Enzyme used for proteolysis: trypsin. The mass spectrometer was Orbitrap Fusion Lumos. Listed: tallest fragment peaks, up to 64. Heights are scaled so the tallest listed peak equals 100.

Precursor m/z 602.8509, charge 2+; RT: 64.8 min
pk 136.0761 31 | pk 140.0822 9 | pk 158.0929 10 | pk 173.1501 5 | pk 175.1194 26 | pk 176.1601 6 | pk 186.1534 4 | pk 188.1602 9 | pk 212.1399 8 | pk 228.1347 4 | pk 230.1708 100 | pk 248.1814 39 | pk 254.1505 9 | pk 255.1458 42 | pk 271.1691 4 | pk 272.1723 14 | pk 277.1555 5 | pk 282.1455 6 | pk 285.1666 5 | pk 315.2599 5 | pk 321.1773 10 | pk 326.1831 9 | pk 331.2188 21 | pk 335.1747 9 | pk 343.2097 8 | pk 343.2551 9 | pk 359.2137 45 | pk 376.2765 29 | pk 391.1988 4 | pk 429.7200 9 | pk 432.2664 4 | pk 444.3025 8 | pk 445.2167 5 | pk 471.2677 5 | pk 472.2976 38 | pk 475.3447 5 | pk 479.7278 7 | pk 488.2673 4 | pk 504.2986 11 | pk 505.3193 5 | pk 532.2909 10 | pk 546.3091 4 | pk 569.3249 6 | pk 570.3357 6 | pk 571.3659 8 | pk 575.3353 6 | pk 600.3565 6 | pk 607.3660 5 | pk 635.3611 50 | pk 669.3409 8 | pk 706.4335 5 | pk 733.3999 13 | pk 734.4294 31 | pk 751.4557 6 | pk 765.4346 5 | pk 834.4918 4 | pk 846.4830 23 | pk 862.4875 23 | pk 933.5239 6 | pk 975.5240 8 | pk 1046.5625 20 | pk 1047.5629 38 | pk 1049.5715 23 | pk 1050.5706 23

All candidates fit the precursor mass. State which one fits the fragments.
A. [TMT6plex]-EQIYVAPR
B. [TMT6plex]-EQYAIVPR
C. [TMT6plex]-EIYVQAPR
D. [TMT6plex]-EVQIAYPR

Candidate C. b and y ions matched: 8 for A, 5 for B, 13 for C and 5 for D.

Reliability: confident
Peaks accounted for: imm Y 136.0761 | y1-NH3 158.0929 | y1 175.1194 | internal VQ 228.1347 | cleaved tag 230.1708 | y2-NH3 255.1458 | y2 272.1723 | y5-NH3++ 277.1555 | y3-NH3 326.1831 | a1 331.2188 | y3 343.2097 | b1 359.2137 | internal YVQ 391.1988 | a2 444.3025 | y4 471.2677 | b2 472.2976 | y5 570.3357 | a3 607.3660 | b3 635.3611 | a4 706.4335 | y6 733.3999 | b4 734.4294 | a5 834.4918 | y7 846.4830 | b5 862.4875 | b6 933.5239